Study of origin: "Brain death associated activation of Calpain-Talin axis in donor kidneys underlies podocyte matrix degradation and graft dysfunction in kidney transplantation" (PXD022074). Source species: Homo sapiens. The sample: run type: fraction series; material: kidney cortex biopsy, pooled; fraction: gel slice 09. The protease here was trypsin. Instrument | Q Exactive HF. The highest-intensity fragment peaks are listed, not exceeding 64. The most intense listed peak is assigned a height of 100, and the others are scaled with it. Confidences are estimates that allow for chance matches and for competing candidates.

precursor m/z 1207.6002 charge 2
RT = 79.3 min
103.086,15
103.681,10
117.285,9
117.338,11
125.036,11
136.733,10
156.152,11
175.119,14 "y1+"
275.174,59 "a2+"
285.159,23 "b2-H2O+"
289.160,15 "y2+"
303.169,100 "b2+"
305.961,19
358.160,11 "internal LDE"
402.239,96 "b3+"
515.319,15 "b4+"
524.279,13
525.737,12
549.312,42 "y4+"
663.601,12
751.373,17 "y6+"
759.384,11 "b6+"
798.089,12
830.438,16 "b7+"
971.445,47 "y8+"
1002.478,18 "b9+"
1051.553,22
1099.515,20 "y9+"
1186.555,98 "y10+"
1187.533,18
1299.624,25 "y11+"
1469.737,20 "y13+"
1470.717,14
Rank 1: (+42.01)-FLVLDEADGLLSQGYSDFINR (probable, 85%)
Modified residues: acetylation on the N-terminus; Calculated monoisotopic mass: 2413.1802 Da; Mass error: +2.4 ppm; Matched intensity: 76%; Cleavages seen: 15 of 20; Organism: Homo sapiens